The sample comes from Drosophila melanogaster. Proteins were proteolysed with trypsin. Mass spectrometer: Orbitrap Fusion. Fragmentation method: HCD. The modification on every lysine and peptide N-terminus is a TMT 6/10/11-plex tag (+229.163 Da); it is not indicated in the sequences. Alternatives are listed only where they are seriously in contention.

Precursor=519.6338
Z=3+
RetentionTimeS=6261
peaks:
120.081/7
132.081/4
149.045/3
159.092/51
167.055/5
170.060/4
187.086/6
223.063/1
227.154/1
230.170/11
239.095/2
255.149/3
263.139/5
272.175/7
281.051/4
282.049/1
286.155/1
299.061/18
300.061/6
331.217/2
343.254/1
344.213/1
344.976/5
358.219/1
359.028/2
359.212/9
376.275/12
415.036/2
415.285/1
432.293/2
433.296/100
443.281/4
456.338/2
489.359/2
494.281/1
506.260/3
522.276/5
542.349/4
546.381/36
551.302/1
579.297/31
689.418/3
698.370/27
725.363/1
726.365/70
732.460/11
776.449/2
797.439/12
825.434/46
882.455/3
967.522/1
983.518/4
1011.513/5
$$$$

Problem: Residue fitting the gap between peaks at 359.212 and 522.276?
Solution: Gap of 163.064 observed, consistent with residue mass 163.063 for tyrosine (Y).

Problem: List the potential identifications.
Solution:
  EYGFVWIGK - confident

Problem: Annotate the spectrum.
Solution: 433.30 [y2], 726.37 [b4], 159.09 [imm(W)], 825.43 [b5], 546.38 [y3], 579.30 [b3], 698.37 [a4], 797.44 [a5], 376.28 [y1], 230.17 [tag ion], 732.46 [y4], 359.21 [b1], 120.08 [imm(F)], 522.28 [b2], 1011.51 [b6], 983.52 [a6], 331.22 [a1], 494.28 [a2], 358.22 [y4-NH3^2], 286.16 [internal-VW], 415.29 [y2-H2O], 551.30 [a3]

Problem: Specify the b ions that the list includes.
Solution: b1, b2, b3, b4, b5 and b6.

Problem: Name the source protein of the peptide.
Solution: Staphylococcal nuclease domain-containing protein 1 (Tudor-SN, Q9W0S7), residues 109 to 117.